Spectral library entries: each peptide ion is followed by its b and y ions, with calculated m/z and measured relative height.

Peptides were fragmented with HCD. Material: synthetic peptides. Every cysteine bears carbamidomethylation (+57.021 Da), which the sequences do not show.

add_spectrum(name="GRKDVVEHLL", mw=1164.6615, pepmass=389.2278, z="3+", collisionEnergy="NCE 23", peak_list=[(132.1019, 137, "y1+"), (229.1295, 147, "b4++"), (245.1860, 81, "y2+"), (256.1474, 18, "y4++"), (278.6637, 78, "b5++"), (305.6816, 32, "y5++"), (328.1979, 47, "b6++"), (342.2248, 20, "b3+"), (382.2449, 43, "y3+"), (457.2518, 85, "b4+"), (461.2487, 999, "b8++"), (511.2875, 108, "y4+"), (517.7907, 315, "b9++"), (556.3202, 55, "b5+"), (610.3559, 99, "y5+"), (709.4243, 21, "y6+"), (784.4312, 41, "b7+")])

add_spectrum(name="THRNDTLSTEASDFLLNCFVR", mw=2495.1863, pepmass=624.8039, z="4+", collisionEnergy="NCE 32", peak_list=[(175.1190, 157, "y1+"), (274.1874, 48, "y2+"), (404.7104, 34, "y6++"), (421.2558, 94, "y3+"), (463.2279, 47, "b8++"), (513.7518, 71, "b9++"), (578.2731, 256, "b10++"), (581.2864, 183, "y4+"), (613.7916, 242, "b11++"), (657.3077, 85, "b12++"), (695.3293, 640, "y5+"), (714.8211, 999, "b13++"), (725.3325, 57, "b6+"), (788.3553, 251, "b14++"), (808.4134, 480, "y6+"), (838.4166, 138, "b7+"), (844.8973, 112, "b15++"), (921.4975, 94, "y7+"), (925.4486, 36, "b8+"), (1428.6350, 69, "b13+")])

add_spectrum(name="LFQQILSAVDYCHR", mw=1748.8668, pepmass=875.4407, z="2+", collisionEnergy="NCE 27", peak_list=[(175.1190, 89, "y1+"), (261.1598, 103, "b2+"), (312.1779, 60, "y2+"), (389.2183, 184, "b3+"), (472.2085, 86, "y3+"), (517.2769, 376, "b4+"), (630.3610, 253, "b5+"), (635.2719, 241, "y4+"), (681.3351, 53, "y11++"), (743.4450, 81, "b6+"), (745.3644, 167, "y12++"), (750.2988, 231, "y5+"), (818.8987, 84, "y13++"), (849.3672, 284, "y6+"), (901.5142, 40, "b8+"), (920.4043, 282, "y7+"), (1007.4363, 821, "y8+"), (1115.6095, 23, "b10+"), (1120.5204, 999, "y9+"), (1233.6045, 345, "y10+"), (1361.6631, 205, "y11+"), (1489.7217, 45, "y12+")])